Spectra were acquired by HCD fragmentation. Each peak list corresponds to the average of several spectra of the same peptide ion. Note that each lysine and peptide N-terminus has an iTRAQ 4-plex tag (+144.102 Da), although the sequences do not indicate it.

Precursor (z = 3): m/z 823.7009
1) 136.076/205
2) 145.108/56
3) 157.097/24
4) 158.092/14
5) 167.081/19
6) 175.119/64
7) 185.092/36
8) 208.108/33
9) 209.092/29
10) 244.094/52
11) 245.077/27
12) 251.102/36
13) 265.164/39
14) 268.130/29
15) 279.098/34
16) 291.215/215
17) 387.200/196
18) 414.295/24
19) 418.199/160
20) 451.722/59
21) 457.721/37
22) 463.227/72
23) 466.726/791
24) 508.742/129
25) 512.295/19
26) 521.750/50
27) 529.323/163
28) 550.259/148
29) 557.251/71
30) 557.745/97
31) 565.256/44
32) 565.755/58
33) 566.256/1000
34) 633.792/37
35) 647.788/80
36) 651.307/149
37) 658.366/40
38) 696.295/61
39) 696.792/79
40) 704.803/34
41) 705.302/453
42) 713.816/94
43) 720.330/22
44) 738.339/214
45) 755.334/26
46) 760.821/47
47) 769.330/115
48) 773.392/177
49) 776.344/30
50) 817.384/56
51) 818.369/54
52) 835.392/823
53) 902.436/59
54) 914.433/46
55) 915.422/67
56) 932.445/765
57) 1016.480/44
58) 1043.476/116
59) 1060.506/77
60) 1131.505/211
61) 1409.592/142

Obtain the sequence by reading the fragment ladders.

The precursor at m/z 823.7009, charge 3+, has a neutral mass of 2468.081 Da.

y ladder from the C-terminus, baseline water + proton = 19.018:
y1 175.119: +156.101 = R
y? 463.227: +288.108 = an unresolved gap
y? 550.259: +87.032 = S
y? 651.307: +101.048 = T
y? 738.339: +87.032 = S
y? 835.392: +97.053 = P
y? 932.445: +97.053 = P
y? 1060.506: +128.061 = Q
Going from the last y ion to the whole peptide (MH+): 1408.58 = an unresolved gap

We read the b series from the N-terminus, starting from a proton (1.007):
b2 414.295: +413.288 = tentatively L/I + R, after taking off the terminal +144.10, order unknown
b3 529.323: +115.028 = D
b4 658.366: +129.043 = E
b5 773.392: +115.026 = D
b6 902.436: +129.044 = E
b7 1016.480: +114.044 = N
b8 1131.505: +115.025 = D
b10 1409.592: +278.087 = tentatively D + Y, or M + M(+15.99), order unknown

Result: {413.288}DEDEND{278.087}QPPSTS{288.108}R, incomplete where a mass is shown.

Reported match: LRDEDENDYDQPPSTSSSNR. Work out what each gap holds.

The gap of 413.288 is [iTRAQ4plex]-LR, calculated 413.287.
The gap of 278.087 is YD, calculated 278.090.
The gap of 288.108 is SSN, calculated 288.107.
Calculated mass 2468.081 Da; observed 2468.081 Da.

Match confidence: 99%
Peak assignments: 136.076 -> Imm-Y | 145.108 -> cleaved tag | 157.097 -> internal-PS-CO | 158.092 -> y1-NH3 | 167.081 -> internal-PS-H2O | 175.119 -> y1 | 185.092 -> internal-PS | 244.094 -> internal-EN | 245.077 -> internal-DE | 251.102 -> internal-DY-CO | 265.164 -> b3++ | 279.098 -> internal-DY | 387.200 -> b5++ | 414.295 -> b2 | 418.199 -> y8++ | 451.722 -> b6++ | 457.721 -> y9-H2O++ | 463.227 -> y4 | 466.726 -> y9++ | 508.742 -> b7++ | 512.295 -> b3-NH3 | 521.750 -> y10-H2O++ | 529.323 -> b3 | 550.259 -> y5 | 557.251 -> b8-H2O++ | 557.745 -> b8-NH3++ | 566.256 -> b8++ | 647.788 -> b9++ | 651.307 -> y6 | 658.366 -> b4 | 696.295 -> b10-H2O++ | 696.792 -> b10-NH3++ | 705.302 -> b10++ | 720.330 -> y7-H2O | 738.339 -> y7 | 760.821 -> b11-NH3++ | 769.330 -> b11++ | 773.392 -> b5 | 817.384 -> y8-H2O | 818.369 -> y8-NH3 | 835.392 -> y8 | 902.436 -> b6 | 914.433 -> y9-H2O | 915.422 -> y9-NH3 | 932.445 -> y9 | 1016.480 -> b7 | 1043.476 -> y10-NH3 | 1060.506 -> y10 | 1131.505 -> b8 | 1409.592 -> b10